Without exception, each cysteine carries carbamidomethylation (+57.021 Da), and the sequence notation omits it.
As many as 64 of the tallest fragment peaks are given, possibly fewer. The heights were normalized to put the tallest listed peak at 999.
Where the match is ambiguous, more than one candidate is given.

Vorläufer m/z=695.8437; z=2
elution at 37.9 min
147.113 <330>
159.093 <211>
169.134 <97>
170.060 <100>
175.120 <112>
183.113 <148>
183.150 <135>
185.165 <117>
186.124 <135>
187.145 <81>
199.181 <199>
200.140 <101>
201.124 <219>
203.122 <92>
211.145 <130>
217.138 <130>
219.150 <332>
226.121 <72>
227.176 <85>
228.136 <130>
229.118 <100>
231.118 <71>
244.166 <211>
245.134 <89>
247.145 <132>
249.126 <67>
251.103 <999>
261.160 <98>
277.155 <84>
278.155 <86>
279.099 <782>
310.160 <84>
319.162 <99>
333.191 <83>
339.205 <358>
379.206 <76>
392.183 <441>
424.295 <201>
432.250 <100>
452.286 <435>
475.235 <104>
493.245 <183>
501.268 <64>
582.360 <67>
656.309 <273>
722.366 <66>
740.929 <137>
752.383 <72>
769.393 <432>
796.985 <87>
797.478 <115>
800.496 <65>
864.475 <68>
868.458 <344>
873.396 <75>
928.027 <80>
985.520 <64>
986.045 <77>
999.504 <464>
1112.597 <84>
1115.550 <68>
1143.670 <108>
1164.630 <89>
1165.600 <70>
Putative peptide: DYIMVLYNTMK
Match probability: 99%
Theoretical neutral mass: 1389.6672 Da; Mass error: +4.0 ppm; Explained intensity: 47%; Backbone bonds with an ion: 9 of 10; Neutral mass: 1389.673 Da; Stretches of unproven order: D1-Y2
Peak labels:
147.113: y1
278.155: y2
379.206: y3
493.245: y4
656.309: y5
769.393: y6
868.458: y7
999.504: y8
1112.597: y9
279.099: b2
392.183: b3
475.235: y4-H2O
251.103: a2
203.122: int MV-CO
217.138: int IM-CO
231.118: int MV
245.134: int IM
277.155: int YI

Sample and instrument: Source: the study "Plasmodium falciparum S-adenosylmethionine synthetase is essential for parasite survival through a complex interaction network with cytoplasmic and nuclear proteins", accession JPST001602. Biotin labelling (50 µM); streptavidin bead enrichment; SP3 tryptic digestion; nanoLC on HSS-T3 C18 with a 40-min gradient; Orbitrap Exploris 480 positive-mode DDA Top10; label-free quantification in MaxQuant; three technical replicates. Experimental condition: organism: Plasmodium falciparum; strain: NF54; extract: streptavidin pull-down of biotinylated proteins; method: nanoLC-MS/MS Orbitrap Exploris 480 DDA positive mode. For digestion, trypsin was used. Method used for fragmentation: HCD.